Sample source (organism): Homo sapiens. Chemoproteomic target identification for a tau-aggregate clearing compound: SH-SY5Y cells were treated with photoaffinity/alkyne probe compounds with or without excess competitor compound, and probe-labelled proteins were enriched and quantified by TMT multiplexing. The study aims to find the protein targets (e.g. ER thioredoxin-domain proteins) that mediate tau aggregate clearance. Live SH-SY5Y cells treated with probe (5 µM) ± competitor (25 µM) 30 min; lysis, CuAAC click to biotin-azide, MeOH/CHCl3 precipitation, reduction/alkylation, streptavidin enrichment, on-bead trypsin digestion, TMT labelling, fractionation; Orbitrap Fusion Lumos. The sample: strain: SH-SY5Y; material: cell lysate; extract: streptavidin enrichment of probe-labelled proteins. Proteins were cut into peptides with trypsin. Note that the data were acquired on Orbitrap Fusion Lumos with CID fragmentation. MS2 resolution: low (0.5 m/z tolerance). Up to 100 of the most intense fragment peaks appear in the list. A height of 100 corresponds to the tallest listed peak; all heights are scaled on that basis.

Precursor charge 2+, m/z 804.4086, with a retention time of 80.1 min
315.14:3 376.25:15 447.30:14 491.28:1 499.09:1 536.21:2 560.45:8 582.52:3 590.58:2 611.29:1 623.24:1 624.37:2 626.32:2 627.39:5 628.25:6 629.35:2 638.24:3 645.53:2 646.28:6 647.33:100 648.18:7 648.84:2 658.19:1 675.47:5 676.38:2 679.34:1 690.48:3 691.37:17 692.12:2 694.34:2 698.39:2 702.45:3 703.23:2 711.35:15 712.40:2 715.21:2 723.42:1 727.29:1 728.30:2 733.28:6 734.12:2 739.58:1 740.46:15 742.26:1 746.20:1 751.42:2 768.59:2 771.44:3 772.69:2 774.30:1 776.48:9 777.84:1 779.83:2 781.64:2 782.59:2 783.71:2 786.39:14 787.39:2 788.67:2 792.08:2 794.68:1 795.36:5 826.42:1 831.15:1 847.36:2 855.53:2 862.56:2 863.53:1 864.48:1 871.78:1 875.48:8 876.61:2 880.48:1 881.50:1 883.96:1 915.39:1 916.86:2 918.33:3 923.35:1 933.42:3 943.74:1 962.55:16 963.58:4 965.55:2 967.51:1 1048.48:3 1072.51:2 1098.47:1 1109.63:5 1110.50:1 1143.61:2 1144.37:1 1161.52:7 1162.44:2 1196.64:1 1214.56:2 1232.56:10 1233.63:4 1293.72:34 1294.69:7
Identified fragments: {"y(1) +K(tmt)": 376.25, "y(2) +A": 447.30, "y(3) +I": 560.45, "y(4) +D": 675.47, "y(6) +AE": 875.48, "y(7) +S": 962.55, "y(8) +F": 1109.63, "y(10) +PS": 1293.72, "y(10)²⁺": 647.33, "y(11)²⁺ +Q": 711.35, "b(3) +DAQ": 315.14, "b(6) +PSF": 646.28, "b(7) +S": 733.28, "b(9) +AE": 933.42, "b(10) +D": 1048.48, "b(11) +I": 1161.52, "b(12) +A": 1232.56, "b(6)-H2O": 628.25, "b(8)-H2O": 786.39, "b(12)-H2O": 1214.56, "y(4) isotope": 676.38, "b(7) isotope": 734.12, "y(6) isotope": 876.61, "y(7) isotope": 963.58, "y(8) isotope": 1110.50, "b(11) isotope": 1162.44, "b(12) isotope": 1233.63, "y(10) isotope": 1294.69}
Peptide: DAQPSFSAEDIAK(tmt)
Assignment confidence: 0.99
Other candidates: -
Modifications: a TMT 6/10/11-plex tag on K13
Formula: C67[13C]4H111N16[15N]O25
Mass error: -0.9 ppm
Share of listed intensity explained: 63%
Bond coverage: 9 of 12
Protein match: DNA replication licensing factor MCM3 (MCM3, P25205)
Position in protein: 271-283
Neutral mass: 1606.803 Da
Order not shown by the fragments: D1-A2, P4-S5, A8-E9